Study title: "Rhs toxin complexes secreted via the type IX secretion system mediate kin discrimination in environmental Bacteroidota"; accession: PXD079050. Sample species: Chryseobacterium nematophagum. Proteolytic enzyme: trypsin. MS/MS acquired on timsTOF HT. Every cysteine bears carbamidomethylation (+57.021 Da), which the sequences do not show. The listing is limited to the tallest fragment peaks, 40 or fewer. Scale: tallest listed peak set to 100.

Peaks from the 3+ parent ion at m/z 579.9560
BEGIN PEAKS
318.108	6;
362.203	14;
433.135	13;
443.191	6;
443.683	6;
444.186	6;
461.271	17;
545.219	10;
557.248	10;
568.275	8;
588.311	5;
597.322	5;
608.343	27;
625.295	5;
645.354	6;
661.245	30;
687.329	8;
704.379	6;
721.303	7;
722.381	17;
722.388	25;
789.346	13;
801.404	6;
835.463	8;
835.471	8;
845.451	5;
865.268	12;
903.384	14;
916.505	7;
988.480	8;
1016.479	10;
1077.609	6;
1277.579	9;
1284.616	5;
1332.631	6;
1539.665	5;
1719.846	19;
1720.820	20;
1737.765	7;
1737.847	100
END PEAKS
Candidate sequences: unidentified
Precursor neutral mass: 1736.846 Da